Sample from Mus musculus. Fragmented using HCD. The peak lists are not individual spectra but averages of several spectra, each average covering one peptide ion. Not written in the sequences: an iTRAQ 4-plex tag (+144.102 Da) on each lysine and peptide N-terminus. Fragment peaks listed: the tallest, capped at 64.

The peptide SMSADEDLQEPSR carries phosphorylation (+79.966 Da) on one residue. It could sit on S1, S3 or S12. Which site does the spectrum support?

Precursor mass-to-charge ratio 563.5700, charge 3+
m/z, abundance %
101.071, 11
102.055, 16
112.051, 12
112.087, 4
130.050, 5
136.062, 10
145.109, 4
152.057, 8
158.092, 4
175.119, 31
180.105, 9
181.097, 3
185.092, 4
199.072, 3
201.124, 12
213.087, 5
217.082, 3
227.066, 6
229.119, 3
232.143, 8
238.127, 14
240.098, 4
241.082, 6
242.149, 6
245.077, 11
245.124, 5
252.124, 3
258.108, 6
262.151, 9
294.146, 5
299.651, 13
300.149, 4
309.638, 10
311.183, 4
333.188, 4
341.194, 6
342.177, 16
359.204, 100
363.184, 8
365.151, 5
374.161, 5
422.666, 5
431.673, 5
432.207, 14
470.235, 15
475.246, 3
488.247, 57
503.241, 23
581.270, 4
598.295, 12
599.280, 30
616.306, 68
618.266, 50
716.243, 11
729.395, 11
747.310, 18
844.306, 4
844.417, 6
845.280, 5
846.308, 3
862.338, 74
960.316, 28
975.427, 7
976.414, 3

The site is S3, and the peptide is written SMS(ph)ADEDLQEPSR. Modification at S3 explains b1+ at 232.143 and b2+ at 363.184; modification at S1 does not. S3 accounts for y3+ at 359.204, y4+ at 488.247 and y5+ at 616.306, which S12 cannot do.

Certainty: almost certain
Annotation: y1+ 175.119, y2+ 262.151, y3+ 359.204, y3++ 180.105, y4+ 488.247, y5+ 616.306, y6+ 729.395, y7+ 844.417, b1+ 232.143, b2+ 363.184, b5+ 716.243, b6+ 845.280, b7+ 960.316, y1-NH3+ 158.092, y2-NH3+ 245.124, y3-H2O+ 341.194, y3-NH3+ 342.177, y4-H2O+ 470.235, y5-H2O+ 598.295, y5-NH3+ 599.280, y5-H2O++ 299.651, b3-H3PO4+ 432.207, b4-H3PO4+ 503.241, b5-H3PO4+ 618.266, b6-H3PO4+ 747.310, b7-H3PO4+ 862.338, b8-H3PO4+ 975.427, int PS 185.092, int DL-CO 201.124, int DE-CO 217.082, int DE-H2O 227.066, int DL 229.119, int QE-H2O 240.098, int LQ 242.149, int DE 245.077, int QE 258.108, imm. Q 101.071, imm. E 102.055, imm. R-NH3 112.087, tag ion 145.109, y5-H2O++ isotope 300.149, b8-H3PO4+ isotope 976.414